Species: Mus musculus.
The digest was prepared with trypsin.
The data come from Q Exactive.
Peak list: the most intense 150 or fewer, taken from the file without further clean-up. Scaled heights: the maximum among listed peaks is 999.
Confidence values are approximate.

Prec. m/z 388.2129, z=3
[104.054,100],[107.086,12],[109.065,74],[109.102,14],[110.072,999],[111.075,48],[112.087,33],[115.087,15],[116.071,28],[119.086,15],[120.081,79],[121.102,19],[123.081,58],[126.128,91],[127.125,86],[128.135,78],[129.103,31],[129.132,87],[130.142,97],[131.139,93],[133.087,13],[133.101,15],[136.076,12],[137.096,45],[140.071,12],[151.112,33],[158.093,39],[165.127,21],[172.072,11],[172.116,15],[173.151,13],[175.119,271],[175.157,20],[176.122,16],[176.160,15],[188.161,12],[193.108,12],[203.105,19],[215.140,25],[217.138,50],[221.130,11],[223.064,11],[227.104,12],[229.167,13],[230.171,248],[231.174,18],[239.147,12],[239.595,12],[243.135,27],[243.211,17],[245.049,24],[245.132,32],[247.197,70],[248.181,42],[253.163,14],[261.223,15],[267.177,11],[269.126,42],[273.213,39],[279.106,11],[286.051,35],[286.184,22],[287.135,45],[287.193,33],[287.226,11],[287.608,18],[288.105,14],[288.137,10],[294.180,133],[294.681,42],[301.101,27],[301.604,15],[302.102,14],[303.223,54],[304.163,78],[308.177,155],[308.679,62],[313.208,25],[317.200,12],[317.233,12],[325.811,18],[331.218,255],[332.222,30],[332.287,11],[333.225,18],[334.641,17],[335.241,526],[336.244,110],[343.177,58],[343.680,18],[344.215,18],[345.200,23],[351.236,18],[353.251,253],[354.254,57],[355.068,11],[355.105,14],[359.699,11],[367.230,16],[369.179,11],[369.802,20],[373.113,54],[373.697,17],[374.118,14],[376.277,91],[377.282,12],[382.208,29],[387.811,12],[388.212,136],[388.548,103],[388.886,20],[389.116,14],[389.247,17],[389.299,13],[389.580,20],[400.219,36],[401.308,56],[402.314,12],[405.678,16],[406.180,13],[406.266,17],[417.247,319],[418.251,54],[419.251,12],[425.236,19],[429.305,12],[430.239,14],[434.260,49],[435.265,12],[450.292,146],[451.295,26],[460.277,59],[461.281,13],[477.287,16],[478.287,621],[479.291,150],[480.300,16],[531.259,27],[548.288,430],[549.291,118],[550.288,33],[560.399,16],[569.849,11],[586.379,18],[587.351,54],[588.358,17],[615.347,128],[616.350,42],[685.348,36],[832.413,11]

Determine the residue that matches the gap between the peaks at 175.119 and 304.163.
That is a gap of 129.044, so it matches glutamate (E) (residue mass 129.043).

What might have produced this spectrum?
(tmt)-TFHMLER (99%)

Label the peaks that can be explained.
175.119: y1+
304.163: y2+
417.247: y3+
548.288: y4+
685.348: y5+
343.177: y5++
832.413: y6+
331.218: b1+
478.287: b2+
615.347: b3+
308.177: b3++
373.697: b4++
430.239: b5++
158.093: y1-NH3+
287.135: y2-NH3+
400.219: y3-NH3+
531.259: y4-NH3+
460.277: b2-H2O+
303.223: a1+
450.292: a2+
587.351: a3+
382.208: parent-H2O+++
388.212: parent+++
215.140: int. LE-CO
217.138: int. ML-CO
243.135: int. LE
245.132: int. ML
104.054: imm. M
110.072: imm. H
112.087: imm. R-NH3
120.081: imm. F
230.171: cleaved tag
126.128: tag reporter
127.125: tag reporter
128.135: tag reporter
129.132: tag reporter
130.142: tag reporter
131.139: tag reporter
111.075: imm. H isotope
176.122: y1+ isotope
231.174: cleaved tag isotope
308.679: b3++ isotope
332.222: b1+ isotope
343.680: y5++ isotope
388.548: parent+++ isotope
388.886: parent+++ 2nd isotope
418.251: y3+ isotope
419.251: y3+ 2nd isotope
451.295: a2+ isotope
461.281: b2-H2O+ isotope
479.291: b2+ isotope
549.291: y4+ isotope
588.358: a3+ isotope
616.350: b3+ isotope

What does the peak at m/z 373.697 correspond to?
m/z 373.697 corresponds to b4++, i.e. the first 4 residues (TFHM), charge 2+.

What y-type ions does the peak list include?
y1, y2, y3, y4, y5 and y6.

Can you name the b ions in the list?
b1, b2, b3, b4 and b5.

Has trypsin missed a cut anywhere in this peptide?
Zero.